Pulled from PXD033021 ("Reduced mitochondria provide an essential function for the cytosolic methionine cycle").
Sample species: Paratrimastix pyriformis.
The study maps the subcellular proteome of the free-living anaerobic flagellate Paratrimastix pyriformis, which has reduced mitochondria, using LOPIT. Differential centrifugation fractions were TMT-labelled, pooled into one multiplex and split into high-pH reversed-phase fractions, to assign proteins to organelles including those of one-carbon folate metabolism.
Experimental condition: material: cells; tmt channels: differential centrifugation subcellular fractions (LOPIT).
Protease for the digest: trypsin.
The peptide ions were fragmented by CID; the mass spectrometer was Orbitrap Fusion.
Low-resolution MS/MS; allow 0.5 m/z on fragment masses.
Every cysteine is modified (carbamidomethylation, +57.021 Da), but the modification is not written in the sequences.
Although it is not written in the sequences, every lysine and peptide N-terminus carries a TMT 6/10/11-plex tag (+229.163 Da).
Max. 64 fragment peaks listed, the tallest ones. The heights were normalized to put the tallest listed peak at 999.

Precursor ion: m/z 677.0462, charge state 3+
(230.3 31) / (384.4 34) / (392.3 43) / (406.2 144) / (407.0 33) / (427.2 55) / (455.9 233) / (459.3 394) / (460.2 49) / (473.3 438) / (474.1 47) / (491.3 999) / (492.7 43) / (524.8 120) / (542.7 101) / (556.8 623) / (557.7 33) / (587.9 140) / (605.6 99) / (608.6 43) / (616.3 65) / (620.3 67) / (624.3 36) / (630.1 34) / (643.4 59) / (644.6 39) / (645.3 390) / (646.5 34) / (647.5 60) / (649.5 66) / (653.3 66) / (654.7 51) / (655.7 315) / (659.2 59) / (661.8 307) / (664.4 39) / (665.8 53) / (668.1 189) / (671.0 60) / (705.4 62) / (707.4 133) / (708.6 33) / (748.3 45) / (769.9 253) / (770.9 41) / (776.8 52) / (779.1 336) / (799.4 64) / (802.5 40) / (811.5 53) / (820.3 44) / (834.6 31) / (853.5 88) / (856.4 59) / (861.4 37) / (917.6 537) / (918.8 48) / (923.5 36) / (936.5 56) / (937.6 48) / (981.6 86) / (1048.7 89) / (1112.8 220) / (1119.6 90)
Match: TEITHVAMPISM[Oxidation]PK
Est. probability: 0.99
Other possibilities: none found
Modified residues: oxidation on M12 | Elemental formula: C84[13C]8H155N19[15N]2O25S2 | Intensity explained: 65% | From protein: Ribosome production factor 1 (PAPYR_6219, A0ABQ8UI52) | Species: Paratrimastix pyriformis | Residues whose order the peaks leave open: T1-H5, P13-K14
Assigned peaks:
(230.3 31) (unknown) / (384.4 34) (unknown) / (392.3 43) (unknown) / (406.2 144) (b5^2) / (407.0 33) (unknown) / (427.2 55) (unknown) / (455.9 233) (b6^2) / (459.3 394) (y6^2) / (460.2 49) (unknown) / (473.3 438) (y2) / (474.1 47) (unknown) / (491.3 999) (b7^2) / (492.7 43) (unknown) / (524.8 120) (y7^2) / (542.7 101) (unknown) / (556.8 623) (b8^2) / (557.7 33) (unknown) / (587.9 140) (unknown) / (605.6 99) (b9^2) / (608.6 43) (unknown) / (616.3 65) (unknown) / (620.3 67) (y3) / (624.3 36) (unknown) / (630.1 34) (unknown) / (643.4 59) (unknown) / (644.6 39) (unknown) / (645.3 390) (unknown) / (646.5 34) (unknown) / (647.5 60) (unknown) / (649.5 66) (unknown) / (653.3 66) (unknown) / (654.7 51) (unknown) / (655.7 315) (unknown) / (659.2 59) (unknown) / (661.8 307) (b10^2) / (664.4 39) (unknown) / (665.8 53) (unknown) / (668.1 189) (unknown) / (671.0 60) (unknown) / (705.4 62) (b11^2) / (707.4 133) (y4) / (708.6 33) (y4 iso1) / (748.3 45) (unknown) / (769.9 253) (b12-H2O^2) / (770.9 41) (unknown) / (776.8 52) (unknown) / (779.1 336) (b12^2) / (799.4 64) (unknown) / (802.5 40) (y5-H2O) / (811.5 53) (b5) / (820.3 44) (unknown) / (834.6 31) (unknown) / (853.5 88) (unknown) / (856.4 59) (unknown) / (861.4 37) (unknown) / (917.6 537) (y6) / (918.8 48) (unknown) / (923.5 36) (unknown) / (936.5 56) (unknown) / (937.6 48) (unknown) / (981.6 86) (b7) / (1048.7 89) (y7) / (1112.8 220) (b8) / (1119.6 90) (y8)